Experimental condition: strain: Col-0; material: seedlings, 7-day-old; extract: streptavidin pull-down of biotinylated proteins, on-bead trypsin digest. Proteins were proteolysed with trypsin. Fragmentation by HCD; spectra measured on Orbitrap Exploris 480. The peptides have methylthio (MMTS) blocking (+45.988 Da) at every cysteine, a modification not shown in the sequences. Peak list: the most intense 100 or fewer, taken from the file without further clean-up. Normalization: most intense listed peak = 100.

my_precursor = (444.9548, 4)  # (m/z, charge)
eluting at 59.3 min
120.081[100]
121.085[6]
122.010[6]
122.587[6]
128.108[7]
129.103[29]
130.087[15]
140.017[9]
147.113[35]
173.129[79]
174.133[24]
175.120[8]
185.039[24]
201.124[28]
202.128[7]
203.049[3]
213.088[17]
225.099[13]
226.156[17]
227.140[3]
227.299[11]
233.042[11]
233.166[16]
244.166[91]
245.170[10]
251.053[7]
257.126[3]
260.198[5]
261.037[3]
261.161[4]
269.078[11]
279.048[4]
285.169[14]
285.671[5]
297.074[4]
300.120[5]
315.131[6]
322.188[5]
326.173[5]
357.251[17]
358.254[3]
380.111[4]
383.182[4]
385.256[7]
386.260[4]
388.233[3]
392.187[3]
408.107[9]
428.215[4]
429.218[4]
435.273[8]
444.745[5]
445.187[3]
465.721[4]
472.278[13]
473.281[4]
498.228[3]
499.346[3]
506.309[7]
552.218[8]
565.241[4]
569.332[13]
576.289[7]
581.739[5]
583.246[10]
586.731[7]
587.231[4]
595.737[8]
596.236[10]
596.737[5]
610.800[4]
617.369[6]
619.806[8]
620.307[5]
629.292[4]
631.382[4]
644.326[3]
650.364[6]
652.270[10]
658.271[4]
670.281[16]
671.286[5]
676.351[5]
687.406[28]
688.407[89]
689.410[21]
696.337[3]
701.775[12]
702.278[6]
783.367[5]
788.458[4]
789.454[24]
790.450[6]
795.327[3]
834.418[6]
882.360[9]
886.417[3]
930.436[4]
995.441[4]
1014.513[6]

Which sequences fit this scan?
ECFLSHKDDSPDLPK
Assignment confidence: high, 99%

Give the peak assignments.
120.081 imm F, 121.085 imm F M+1, 122.587 y2^2, 129.103 y1-18, 130.087 y1-17, 147.113 y1, 226.156 y2-18, 227.140 y2-17, 244.166 y2, 245.170 y2 M+1, 251.053 a2, 261.037 b2-18, 279.048 b2, 285.169 y5^2, 285.671 y5^2 M+1, 300.120 int DSP, 326.173 int PDL, 357.251 y3, 358.254 y3 M+1, 408.107 b3-18, 472.278 y4, 473.281 y4 M+1, 552.218 b9-18^2, 569.332 y5, 576.289 y10^2, 595.737 b10-18^2, 596.236 b10-18^2 M+1, 596.737 b10-18^2 M+2, 610.800 y11-18^2, 619.806 y11^2, 620.307 y11^2 M+1, 676.351 y12^2, 701.775 b12-18^2, 702.278 b12-18^2 M+1, 886.417 y8, 1014.513 y9

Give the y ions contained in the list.
y1, y2, y3, y4, y5, y8, y9, y10, y11 and y12.

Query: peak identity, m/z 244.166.
The identity of the m/z 244.166 peak is y2: the last 2 residues (PK), charge 1+.

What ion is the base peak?
What appears at m/z 120.081 is imm F, namely the immonium ion of phenylalanine.

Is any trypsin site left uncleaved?
The number of missed sites is 1: after K7.